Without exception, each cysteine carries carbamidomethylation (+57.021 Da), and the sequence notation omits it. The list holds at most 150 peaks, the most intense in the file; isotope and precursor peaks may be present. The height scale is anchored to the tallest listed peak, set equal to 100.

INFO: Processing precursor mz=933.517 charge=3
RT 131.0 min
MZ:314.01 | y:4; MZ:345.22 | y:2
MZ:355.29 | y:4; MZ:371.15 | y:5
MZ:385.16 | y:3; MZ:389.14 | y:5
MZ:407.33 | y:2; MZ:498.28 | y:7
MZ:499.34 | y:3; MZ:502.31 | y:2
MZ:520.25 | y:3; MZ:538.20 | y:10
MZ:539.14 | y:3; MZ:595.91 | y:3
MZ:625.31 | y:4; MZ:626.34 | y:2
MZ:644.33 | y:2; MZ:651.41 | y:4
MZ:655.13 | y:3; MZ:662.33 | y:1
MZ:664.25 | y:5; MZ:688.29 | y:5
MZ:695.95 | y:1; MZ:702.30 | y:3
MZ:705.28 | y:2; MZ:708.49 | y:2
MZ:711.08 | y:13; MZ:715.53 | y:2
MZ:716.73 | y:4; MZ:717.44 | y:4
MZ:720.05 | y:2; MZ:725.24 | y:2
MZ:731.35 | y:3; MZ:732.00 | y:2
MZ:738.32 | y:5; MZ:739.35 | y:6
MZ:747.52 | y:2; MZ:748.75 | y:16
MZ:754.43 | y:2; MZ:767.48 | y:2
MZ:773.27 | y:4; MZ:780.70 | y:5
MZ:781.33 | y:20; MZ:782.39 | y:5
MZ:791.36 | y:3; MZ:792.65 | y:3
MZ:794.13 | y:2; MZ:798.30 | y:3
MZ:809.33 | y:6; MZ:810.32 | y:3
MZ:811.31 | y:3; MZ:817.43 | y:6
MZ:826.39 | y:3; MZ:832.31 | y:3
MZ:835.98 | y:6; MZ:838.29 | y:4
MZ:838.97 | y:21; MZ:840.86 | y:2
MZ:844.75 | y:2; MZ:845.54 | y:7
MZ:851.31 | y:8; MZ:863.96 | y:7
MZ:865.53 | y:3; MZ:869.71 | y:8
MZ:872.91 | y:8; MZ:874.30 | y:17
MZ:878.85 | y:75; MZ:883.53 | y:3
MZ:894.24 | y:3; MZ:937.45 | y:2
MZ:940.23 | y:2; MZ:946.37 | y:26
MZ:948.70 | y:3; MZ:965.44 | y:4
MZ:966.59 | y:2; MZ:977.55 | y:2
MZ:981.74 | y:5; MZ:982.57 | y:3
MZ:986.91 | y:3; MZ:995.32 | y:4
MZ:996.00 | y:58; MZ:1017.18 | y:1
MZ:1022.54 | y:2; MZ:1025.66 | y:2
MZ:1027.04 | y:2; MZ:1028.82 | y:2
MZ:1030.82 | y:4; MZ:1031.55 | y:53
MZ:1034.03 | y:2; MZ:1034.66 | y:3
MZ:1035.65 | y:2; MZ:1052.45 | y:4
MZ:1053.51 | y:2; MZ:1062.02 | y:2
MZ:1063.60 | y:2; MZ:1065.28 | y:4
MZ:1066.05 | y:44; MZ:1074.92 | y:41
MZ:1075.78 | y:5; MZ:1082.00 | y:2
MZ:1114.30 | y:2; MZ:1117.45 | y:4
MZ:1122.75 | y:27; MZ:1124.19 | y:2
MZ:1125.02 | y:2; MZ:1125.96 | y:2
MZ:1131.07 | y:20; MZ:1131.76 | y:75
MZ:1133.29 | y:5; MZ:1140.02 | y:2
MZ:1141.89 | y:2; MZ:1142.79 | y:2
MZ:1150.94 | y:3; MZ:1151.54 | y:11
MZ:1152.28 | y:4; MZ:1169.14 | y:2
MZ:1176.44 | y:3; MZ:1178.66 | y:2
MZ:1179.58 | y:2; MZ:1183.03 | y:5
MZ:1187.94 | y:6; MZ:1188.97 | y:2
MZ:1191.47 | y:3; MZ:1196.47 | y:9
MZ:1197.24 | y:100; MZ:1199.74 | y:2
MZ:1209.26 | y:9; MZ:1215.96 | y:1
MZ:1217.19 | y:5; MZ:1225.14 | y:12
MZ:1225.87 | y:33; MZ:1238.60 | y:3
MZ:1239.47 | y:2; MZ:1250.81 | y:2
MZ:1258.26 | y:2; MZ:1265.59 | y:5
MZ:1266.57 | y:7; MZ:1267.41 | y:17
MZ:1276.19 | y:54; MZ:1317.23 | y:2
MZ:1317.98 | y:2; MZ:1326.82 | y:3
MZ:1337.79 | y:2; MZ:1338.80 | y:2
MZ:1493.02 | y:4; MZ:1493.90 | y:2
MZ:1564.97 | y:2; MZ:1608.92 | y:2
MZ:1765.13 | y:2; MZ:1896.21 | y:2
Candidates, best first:
* IGVLDPLKVVRTGLVDASGVASLMGTTE (confidence 0.99)
Mods: none
Molecular formula: C122H212N32O40S
Explained intensity: 42%
Cleavages seen: 15 of 27
Protein match: Heat shock protein 60, mitochondrial (hsp60, Q09864)
Location: 526-553
Taxon: Schizosaccharomyces pombe
Order not fixed by the main ion series: I1-D5, P6-L7, K8-V10, R11-V15, T27-E28
Assigned peaks: 389.14: y4-H2O; 407.33: y4; 498.28: b5; 520.25: y5-H2O; 538.20: y5; 539.14: y5 iso1; 651.41: y6; 708.49: b7; 711.08: b22-H2O^3+ or b22-NH3^3+; 738.32: y7; 748.75: b23-H2O^3+ or b23-NH3^3+; 781.33: b15^2+; 791.36: y8-H2O; 809.33: y8; 810.32: y8 iso1; 838.97: b16^2+; 874.30: b17^2+; 946.37: b19^2+; 965.44: y10; 966.59: y10 iso1; 996.00: b20^2+; 1031.55: b21^2+; 1034.66: b10; 1035.65: b10 iso1; 1052.45: y11; 1053.51: y11 iso1; 1066.05: b22-H2O^2+ or b22-NH3^2+; 1074.92: b22^2+; 1131.07: b23^2+; 1151.54: y23^2+; 1196.47: b24^2+; 1225.14: b25^2+; 1238.60: y13; 1239.47: y13 iso1; 1276.19: b26^2+

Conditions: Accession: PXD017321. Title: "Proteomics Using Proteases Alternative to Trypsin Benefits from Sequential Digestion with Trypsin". The sample analysed here came from Schizosaccharomyces pombe OY26. Sample details: strain: oy26; material: whole cell lysate; extract: in-gel digest with GluC. Digestion protease: Glu-C. Fragment spectra were generated by CID and measured on LTQ Orbitrap Elite. MS2 resolution: low (0.5 m/z tolerance).